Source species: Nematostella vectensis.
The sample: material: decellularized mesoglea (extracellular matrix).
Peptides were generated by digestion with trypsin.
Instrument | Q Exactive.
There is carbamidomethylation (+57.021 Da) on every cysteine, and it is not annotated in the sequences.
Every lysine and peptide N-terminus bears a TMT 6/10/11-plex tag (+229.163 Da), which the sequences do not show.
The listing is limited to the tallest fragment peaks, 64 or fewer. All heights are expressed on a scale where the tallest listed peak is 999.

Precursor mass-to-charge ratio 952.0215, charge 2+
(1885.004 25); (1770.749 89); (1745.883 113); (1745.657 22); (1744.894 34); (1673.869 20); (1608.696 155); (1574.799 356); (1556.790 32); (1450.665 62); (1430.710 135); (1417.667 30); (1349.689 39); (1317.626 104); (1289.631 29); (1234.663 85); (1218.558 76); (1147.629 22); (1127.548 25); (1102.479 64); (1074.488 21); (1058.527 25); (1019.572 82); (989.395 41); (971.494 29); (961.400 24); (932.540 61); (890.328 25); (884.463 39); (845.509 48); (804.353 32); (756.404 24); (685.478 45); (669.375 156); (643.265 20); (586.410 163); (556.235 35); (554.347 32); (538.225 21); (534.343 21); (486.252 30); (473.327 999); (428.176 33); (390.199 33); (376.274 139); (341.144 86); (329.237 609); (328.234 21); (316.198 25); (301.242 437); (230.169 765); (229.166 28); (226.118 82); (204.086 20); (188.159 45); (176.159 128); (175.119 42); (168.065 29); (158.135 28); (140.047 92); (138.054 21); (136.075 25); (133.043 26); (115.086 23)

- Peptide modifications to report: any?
  No, none to report.

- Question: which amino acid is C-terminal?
  That is lysine (K).

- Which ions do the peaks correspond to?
  376.274 -> y1+ | 473.327 -> y2+ | 586.410 -> y3+ | 685.478 -> y4+ | 845.509 -> y5+ | 932.540 -> y6+ | 1019.572 -> y7+ | 1147.629 -> y8+ | 1234.663 -> y9+ | 1349.689 -> y10+ | 1574.799 -> y12+ | 329.237 -> b1+ | 554.347 -> b3+ | 669.375 -> b4+ | 756.404 -> b5+ | 884.463 -> b6+ | 971.494 -> b7+ | 1058.527 -> b8+ | 1218.558 -> b9+ | 1317.626 -> b10+ | 1430.710 -> b11+ | 1556.790 -> y12-H2O+ | 301.242 -> a1+ | 1289.631 -> a10+ | 226.118 -> int PQ | 341.144 -> int PQD | 428.176 -> int PQDS | 556.235 -> int PQDSQ | 643.265 -> int PQDSQS | 133.043 -> immonium C(cam) | 230.169 -> tag ion

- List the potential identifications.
  VPQDSQSSCVLPK [99%]

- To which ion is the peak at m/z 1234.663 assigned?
  For m/z 1234.663, the assignment is y9+: the last 9 residues (SQSSCVLPK), charge 1+.

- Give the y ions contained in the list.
  y1, y2, y3, y4, y5, y6, y7, y8, y9, y10 and y12.

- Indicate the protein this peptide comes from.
  PKD domain-containing protein (NEMVEDRAFT_v1g245806, A7SK47), residues 438 to 450.

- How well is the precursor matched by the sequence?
  The computed m/z is 952.0216; the error is therefore -0.1 ppm.